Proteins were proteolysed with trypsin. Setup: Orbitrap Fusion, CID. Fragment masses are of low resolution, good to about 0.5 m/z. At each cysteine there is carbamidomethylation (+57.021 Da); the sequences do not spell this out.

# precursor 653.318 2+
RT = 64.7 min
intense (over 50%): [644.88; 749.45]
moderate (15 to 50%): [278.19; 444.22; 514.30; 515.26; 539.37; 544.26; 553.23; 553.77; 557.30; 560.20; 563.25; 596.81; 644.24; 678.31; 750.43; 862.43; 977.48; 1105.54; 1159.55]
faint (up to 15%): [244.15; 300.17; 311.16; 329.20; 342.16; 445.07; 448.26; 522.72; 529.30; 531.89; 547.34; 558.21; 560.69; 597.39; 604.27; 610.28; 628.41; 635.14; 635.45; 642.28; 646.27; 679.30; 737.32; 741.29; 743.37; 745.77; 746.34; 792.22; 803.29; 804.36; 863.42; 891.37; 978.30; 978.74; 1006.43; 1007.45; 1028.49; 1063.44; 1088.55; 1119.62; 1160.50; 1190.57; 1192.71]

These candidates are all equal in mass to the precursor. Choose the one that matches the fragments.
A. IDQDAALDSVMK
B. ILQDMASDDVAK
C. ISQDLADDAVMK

C (ISQDLADDAVMK).

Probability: 99%
Peak identities: y7 (749.45) | y6 (678.31) | y9 (977.48) | precursor-H2O(2+) (644.24) | y7 M+1 (750.43) | y10(2+) (553.23) | b5 (557.30) | y11(2+) (596.81) | y8 (862.43) | y2 (278.19) | y5 (563.25) | b4 (444.22) | b5-H2O (539.37) | y10-H2O(2+) (544.26) | b11 (1159.55) | y10 (1105.54) | b6 (628.41) | y9 M+1 (978.30) | a5 (529.30) | b10 (1028.49) | y4 (448.26) | b3-H2O (311.16) | y6 M+1 (679.30) | b11 M+1 (1160.50) | y11 (1192.71) | b5 M+1 (558.21) | y8 M+1 (863.42) | b7 (743.37) | y10-NH3 (1088.55) | b6-H2O (610.28) | b4 M+1 (445.07) | b3 (329.20)